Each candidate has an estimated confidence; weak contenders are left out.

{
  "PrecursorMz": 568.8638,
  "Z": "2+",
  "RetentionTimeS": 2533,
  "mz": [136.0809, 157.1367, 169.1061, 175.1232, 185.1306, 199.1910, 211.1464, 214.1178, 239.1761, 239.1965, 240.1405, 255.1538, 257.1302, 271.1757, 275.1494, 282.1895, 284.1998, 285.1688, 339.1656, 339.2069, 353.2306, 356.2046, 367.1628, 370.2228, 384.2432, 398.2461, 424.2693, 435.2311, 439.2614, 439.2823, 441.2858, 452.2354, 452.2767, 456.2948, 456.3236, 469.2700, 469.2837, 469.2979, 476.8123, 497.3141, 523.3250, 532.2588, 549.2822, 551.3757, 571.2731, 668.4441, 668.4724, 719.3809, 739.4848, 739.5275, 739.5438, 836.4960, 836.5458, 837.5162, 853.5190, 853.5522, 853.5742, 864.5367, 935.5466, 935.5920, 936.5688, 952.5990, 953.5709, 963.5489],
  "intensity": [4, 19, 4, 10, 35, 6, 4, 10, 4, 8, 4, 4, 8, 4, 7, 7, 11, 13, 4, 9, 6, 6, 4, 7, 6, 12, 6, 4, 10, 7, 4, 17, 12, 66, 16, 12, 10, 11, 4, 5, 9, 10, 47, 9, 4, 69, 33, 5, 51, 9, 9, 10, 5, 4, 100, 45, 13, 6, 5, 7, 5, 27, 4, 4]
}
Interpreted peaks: 853.5190 is y(8)+, 668.4441 is y(6)+, 456.2948 is y(4)+, 739.4848 is y(7)+, 185.1306 is b(2)+, 952.5990 is y(9)+, 157.1367 is a(2)+, 398.2461 is b(4)+, 284.1998 is b(3)+, 175.1232 is y(1)+, 439.2614 is y(4)-NH3+, 469.2837 is b(5)+, 214.1178 is int(VN), 836.4960 is y(8)-NH3+, 935.5466 is y(9)-NH3+, 441.2858 is a(5)+, 476.8123 is y(9)++, 271.1757 is y(2)-NH3+, 211.1464 is int(IP)
Candidate: ALVNAVIPAIR [99%]
Formula: C52H93N15O13; Calculated mass: 1135.7077 Da; Mass error: +4.7 ppm; Backbone bonds with an ion: 6 of 10; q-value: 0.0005; Precursor neutral mass: 1135.713 Da; Residues whose order the peaks leave open: A1-L2, V6-I7, P8-I10

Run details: The study covers Arabidopsis thaliana and Zea mays. The digesting enzyme was trypsin. The data come from TripleTOF 5600.